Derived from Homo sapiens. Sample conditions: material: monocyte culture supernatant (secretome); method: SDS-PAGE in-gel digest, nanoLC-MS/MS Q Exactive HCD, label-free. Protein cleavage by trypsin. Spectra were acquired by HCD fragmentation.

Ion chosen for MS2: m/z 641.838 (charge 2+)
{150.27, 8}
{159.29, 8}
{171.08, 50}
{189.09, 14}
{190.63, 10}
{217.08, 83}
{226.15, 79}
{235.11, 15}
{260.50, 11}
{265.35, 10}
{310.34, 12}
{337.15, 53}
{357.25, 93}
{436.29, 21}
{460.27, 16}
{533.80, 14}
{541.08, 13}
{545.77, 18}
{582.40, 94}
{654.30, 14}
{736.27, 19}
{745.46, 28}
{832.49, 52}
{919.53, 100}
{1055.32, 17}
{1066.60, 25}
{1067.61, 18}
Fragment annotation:
357.25 → y3 +PIK
582.40 → y5 +PK
745.46 → y6 +Y
832.49 → y7 +S
919.53 → y8 +S
460.27 → y8^2+
1066.60 → y9 +F
533.80 → y9^2+
217.08 → b2 +TD
189.09 → a2
226.15 → internal PK
235.11 → internal FS
Interpretation: TDFSSYPKPIK
Estimated probability: 0.99
Next best: none
Share of listed intensity explained: 68% | Cleavages seen: 6 of 10 | Protein: Matrix metalloproteinase-19 (MMP19, Q99542) | Species: Homo sapiens | Observed mass: 1281.661 Da | Residues whose order the peaks leave open: T1-D2, P7-K8, P9-K11